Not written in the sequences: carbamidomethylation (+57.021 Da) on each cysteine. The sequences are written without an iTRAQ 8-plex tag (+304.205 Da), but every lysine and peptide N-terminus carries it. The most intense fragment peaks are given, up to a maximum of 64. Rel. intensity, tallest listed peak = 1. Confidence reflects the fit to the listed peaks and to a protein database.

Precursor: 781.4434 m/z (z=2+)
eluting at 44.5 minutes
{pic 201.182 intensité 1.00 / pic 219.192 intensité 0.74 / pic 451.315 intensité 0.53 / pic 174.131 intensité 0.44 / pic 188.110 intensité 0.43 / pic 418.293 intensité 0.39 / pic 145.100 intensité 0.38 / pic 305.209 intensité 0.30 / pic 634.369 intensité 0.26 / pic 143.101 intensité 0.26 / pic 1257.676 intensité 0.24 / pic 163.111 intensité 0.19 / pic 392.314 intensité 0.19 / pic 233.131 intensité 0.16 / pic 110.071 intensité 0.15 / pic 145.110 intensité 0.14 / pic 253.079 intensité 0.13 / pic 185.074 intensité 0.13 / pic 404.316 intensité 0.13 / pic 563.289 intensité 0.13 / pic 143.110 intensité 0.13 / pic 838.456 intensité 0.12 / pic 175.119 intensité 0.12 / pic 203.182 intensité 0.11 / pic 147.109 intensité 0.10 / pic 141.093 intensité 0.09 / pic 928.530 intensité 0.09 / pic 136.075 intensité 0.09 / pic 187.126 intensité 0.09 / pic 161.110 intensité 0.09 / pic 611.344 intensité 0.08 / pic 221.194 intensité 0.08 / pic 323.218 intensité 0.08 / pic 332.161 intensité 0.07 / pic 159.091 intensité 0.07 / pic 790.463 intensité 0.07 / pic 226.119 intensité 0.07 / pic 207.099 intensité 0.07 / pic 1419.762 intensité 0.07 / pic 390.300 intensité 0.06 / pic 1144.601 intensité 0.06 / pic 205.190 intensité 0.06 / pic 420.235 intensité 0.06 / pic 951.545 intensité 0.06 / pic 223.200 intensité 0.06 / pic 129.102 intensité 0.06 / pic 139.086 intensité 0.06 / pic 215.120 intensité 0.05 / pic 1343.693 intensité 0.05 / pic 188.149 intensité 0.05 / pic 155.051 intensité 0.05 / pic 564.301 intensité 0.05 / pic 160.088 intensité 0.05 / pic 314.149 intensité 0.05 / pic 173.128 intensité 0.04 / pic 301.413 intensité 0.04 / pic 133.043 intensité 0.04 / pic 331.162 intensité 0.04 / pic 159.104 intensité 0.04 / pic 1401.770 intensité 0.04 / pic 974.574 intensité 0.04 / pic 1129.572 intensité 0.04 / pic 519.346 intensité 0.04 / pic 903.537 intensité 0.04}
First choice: LTDFGLCK
Certainty: 0.99
Modifications: only the fixed ones | Formula: C56[13C]14H116N16[15N]2O19S | Theoretical neutral mass: 1560.8795 Da | Mass error: -4.7 ppm | Explained intensity: 22% | Observed mass: 1560.872 Da | Order not fixed by the main ion series: F4-G5
Identified fragments:
mz,ion
133.043,immonium C(cam)
305.209,tag ion
390.300,a1
418.293,b1
451.315,y1
519.346,b2
611.344,y2
634.369,b3
838.456,b5
928.530,y5
951.545,b6
1144.601,y7

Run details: Taxonomy: Penaeus vannamei. Sample details: material: hepatopancreas; treatment: white spot syndrome virus infection; time: 12 h post infection. Enzymatic digestion was performed using trypsin. For these measurements the instrument was Q Exactive HF.